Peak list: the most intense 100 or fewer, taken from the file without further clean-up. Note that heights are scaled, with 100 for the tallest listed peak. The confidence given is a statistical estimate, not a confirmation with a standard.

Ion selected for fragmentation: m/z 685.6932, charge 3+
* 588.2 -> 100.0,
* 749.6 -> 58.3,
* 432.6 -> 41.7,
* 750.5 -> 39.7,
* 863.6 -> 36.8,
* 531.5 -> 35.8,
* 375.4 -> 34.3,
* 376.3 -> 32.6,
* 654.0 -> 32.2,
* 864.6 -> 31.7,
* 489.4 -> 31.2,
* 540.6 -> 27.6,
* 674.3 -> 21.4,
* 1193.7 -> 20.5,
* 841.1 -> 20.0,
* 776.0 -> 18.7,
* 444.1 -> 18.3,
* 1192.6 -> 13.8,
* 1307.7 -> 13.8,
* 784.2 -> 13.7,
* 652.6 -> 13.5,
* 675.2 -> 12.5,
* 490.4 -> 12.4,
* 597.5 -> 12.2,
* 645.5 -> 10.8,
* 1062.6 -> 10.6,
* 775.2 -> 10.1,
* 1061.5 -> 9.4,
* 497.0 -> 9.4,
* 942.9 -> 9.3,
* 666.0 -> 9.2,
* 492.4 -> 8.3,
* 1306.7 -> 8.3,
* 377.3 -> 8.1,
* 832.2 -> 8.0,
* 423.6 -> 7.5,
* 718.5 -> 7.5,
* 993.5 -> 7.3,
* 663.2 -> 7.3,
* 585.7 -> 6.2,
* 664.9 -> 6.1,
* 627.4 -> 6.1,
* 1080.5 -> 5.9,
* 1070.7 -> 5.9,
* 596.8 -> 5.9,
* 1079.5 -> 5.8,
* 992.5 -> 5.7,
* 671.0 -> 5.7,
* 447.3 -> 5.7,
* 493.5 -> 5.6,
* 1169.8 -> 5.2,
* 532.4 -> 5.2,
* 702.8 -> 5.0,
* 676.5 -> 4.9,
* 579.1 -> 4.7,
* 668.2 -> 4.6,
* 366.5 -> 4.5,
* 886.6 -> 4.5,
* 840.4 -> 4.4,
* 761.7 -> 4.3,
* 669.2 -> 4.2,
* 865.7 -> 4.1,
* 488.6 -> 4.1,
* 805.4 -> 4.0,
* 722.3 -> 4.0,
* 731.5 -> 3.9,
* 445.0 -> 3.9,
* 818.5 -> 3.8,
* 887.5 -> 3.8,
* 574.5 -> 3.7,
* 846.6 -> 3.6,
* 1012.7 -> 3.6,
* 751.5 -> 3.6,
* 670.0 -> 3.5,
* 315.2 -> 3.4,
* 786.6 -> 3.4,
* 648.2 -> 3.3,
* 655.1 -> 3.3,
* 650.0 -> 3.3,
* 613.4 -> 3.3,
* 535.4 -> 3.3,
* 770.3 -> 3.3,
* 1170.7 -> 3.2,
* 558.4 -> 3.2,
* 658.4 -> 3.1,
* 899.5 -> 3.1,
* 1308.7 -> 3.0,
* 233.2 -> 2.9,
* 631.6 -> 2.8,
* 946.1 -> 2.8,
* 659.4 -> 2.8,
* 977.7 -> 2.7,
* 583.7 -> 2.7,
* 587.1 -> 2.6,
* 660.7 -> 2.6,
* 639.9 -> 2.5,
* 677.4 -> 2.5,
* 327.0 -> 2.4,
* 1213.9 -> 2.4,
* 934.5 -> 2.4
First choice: (+229.16)-DFPC(+57.02)DQSINPYLK(+229.16)
Match confidence: 99%
PTMs: a TMT 6/10/11-plex tag on the N-terminus, carbamidomethylation on C4 and a TMT 6/10/11-plex tag on K13; Molecular formula: C87[13C]8H145N19[15N]2O27S; Calculated mass: 2054.0549 Da; Matched intensity: 43%; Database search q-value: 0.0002; Protein: Kelch repeat and BTB domain-containing protein 8 (KBTBD8, Q8NFY9); Protein positions: 514-526; Order not shown by the fragments: D1-F2, P3-Q6
Annotated peaks:
- y4+, 749.6
- y5++ or b5++, 432.6
- y5+, 863.6
- b7-H2O++, 531.5
- y4++ or b4++, 375.4
- y1+, 376.3
- b9++ or y9++, 654.0
- y2+, 489.4
- b7++, 540.6
- b8+, 1192.6
- b11++, 784.2
- y3+, 652.6
- y2+ 13C, 490.4
- b7-NH3+, 1062.6
- b11-H2O++, 775.2
- b7-H2O+, 1061.5
- b6++, 497.0
- b2+, 492.4
- b9+ or y9+, 1306.7
- y1+ 13C, 377.3
- b7+, 1079.5
- b6+, 992.5

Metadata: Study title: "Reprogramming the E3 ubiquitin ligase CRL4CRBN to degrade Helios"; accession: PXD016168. Derived from Homo sapiens. Cleaved with trypsin. Tandem mass spectra were obtained on Orbitrap Fusion Lumos by means of CID fragmentation. Fragment m/z values are accurate only to about 0.5.